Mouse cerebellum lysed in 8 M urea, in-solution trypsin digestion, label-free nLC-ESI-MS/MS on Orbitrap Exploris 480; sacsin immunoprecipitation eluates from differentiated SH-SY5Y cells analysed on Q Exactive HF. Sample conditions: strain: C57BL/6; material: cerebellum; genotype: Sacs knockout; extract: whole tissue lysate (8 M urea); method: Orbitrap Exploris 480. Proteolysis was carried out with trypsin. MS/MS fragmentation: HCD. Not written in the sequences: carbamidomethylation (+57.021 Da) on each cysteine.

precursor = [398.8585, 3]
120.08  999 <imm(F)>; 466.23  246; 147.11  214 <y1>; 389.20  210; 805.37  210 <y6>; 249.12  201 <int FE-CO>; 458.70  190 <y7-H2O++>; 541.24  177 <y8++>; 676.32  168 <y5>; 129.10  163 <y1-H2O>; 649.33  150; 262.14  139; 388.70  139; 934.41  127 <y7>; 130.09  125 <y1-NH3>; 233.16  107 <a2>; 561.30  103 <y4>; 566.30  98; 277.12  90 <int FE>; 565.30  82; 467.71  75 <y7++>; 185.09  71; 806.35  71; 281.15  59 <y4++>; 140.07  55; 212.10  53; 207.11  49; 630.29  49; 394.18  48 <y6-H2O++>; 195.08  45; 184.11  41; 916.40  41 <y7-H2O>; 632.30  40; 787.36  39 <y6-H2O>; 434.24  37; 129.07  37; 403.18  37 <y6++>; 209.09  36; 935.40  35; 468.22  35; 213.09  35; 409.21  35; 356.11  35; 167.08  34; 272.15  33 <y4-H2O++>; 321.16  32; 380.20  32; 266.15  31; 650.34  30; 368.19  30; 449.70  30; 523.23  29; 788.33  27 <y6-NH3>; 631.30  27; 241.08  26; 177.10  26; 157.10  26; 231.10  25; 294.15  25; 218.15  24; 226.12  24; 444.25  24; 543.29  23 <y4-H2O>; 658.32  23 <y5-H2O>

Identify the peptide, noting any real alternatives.
1) LFEEDEREK (high, 99%)

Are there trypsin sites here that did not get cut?
1: after R7.

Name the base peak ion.
Peak m/z 120.08 -> imm(F): the immonium ion of phenylalanine.

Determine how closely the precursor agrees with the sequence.
The expected m/z is 398.8594, making the error -2.3 ppm.